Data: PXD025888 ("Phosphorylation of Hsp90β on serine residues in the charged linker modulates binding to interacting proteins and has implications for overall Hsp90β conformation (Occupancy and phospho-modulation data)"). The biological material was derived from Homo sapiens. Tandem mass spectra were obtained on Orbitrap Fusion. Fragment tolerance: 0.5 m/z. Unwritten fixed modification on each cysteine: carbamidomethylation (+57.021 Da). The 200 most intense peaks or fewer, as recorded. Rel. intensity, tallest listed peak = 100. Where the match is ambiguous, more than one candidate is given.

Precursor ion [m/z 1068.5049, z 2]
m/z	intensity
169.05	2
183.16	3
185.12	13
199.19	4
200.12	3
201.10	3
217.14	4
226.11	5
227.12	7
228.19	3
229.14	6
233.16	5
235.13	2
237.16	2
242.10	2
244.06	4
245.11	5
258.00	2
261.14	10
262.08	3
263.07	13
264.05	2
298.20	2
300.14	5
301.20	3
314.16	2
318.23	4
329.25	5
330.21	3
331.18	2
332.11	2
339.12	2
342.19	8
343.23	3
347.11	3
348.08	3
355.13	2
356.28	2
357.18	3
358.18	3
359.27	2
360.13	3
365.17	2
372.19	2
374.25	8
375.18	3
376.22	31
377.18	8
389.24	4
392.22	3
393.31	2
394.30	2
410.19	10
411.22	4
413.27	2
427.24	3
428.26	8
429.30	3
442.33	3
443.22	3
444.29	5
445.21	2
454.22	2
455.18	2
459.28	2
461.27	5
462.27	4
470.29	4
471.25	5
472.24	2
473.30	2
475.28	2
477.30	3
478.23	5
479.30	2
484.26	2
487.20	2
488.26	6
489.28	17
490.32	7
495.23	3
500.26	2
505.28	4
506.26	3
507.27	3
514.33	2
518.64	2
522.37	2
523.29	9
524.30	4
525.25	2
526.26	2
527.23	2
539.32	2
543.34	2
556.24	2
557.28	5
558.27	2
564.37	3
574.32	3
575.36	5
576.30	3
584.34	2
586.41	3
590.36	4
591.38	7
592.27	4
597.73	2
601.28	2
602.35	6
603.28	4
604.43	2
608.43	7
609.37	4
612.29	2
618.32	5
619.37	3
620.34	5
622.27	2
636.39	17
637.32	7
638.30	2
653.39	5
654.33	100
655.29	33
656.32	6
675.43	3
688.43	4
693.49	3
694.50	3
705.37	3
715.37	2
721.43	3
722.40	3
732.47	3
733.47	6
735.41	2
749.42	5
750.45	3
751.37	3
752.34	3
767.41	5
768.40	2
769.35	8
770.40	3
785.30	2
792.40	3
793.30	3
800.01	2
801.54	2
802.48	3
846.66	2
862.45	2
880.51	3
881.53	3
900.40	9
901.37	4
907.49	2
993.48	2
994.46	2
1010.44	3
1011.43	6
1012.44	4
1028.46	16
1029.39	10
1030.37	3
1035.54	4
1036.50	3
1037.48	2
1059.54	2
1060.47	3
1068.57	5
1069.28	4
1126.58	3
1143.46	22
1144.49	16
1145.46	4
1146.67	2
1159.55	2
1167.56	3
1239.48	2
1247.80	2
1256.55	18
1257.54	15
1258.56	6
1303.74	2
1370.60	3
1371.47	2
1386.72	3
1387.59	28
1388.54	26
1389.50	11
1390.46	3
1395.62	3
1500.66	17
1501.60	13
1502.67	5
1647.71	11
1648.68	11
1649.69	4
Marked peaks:
y1	185.12
y2	300.14
y3	428.26
y4	557.28
y5	654.33
y6	769.35
y7	900.40
y8	1028.46
y9	1143.46
y10	1256.55
y11	1387.59
y12	1500.66
y13	1647.71
b2	263.07
b3	376.22
b4	489.28
b5	636.39
b6	749.42
b7	880.51
y3-H2O	410.19
y8-H2O	1010.44
y8-NH3	1011.43
y11-NH3	1370.60
b2-H2O	245.11
b3-H2O	358.18
b4-H2O	471.25
b5-H2O	618.32
b7-H2O	862.45
a2	235.13
a4	461.27
a5	608.43
a6	721.43
b3 isotope	377.18
y3 isotope	429.30
b4-H2O isotope	472.24
b4 isotope	490.32
y4 isotope	558.27
y5 isotope	655.29
b6 isotope	750.45
y6 isotope	770.40
y7 isotope	901.37
y8-NH3 isotope	1012.44
y8 isotope	1029.39
y9 isotope	1144.49
y10 isotope	1257.54
y11-NH3 isotope	1371.47
y11 isotope	1388.54
y12 isotope	1501.60
y13 isotope	1648.68
Top hit: FDLLFIMLDQMDPEQDR(+10) - very strong
Formula: C88[13C]6H144N18[15N]4O30S2 | Precursor mass error: +0.5 ppm | Share of listed intensity explained: 54% | Source protein: DNA replication licensing factor MCM3 (MCM3, P25205) | Precursor neutral mass: 2134.995 Da | Residues whose order the peaks leave open: F1-D2